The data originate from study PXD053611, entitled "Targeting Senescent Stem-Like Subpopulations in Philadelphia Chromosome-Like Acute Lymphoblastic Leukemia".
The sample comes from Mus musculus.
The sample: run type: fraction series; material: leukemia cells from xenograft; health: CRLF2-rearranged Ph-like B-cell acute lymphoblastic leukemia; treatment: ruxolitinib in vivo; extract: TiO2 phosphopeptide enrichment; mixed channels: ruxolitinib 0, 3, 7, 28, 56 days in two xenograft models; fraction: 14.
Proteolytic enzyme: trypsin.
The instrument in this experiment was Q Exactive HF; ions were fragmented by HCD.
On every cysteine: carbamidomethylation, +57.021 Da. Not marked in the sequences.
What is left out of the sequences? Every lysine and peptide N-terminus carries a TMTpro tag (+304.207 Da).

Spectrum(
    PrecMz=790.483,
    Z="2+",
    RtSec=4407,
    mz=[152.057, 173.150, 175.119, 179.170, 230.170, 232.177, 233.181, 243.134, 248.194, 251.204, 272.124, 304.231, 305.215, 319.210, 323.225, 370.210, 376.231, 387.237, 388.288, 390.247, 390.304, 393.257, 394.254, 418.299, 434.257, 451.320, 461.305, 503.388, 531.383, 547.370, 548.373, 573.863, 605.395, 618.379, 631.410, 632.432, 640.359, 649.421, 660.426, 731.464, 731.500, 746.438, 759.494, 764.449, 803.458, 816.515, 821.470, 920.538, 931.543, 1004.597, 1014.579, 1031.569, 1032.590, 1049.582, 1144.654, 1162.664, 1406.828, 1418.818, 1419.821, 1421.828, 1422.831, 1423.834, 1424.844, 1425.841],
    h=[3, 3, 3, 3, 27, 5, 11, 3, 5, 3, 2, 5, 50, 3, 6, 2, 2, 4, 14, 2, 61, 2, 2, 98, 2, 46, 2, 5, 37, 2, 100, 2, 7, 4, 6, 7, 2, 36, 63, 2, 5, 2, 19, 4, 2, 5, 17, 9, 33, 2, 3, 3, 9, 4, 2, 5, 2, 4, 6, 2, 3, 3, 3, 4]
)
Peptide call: IIEVGDTPK (prob. 0.99)
PTMs: only the fixed ones; Elemental formula: C59[13C]14H124N12[15N]4O21; Calculated mass: 1578.9478 Da; Matched intensity: 80%; Backbone bonds with an ion: 8 of 8; Neutral mass: 1578.951 Da
Peak identities: y1 +K at 451.320, y2 +P at 548.373, y3 +T at 649.421, y4 +D at 764.449, y5 +G at 821.470, y6 +V at 920.538, y7 +E at 1049.582, y8 +I at 1162.664, b1 +I at 418.299, b2 +I at 531.383, b3 +E at 660.426, b4 +V at 759.494, b5 +G at 816.515, b6 +D at 931.543, b7 +T at 1032.590, y3-H2O at 631.410, y4-H2O at 746.438, y5-H2O at 803.458, y7-H2O at 1031.569, y8-H2O at 1144.654, b7-H2O at 1014.579, a1 at 390.304, a2 at 503.388, a3 at 632.432, a4 at 731.500, a7 at 1004.597, int IE at 243.134, int VGD at 272.124, intact tag at 305.215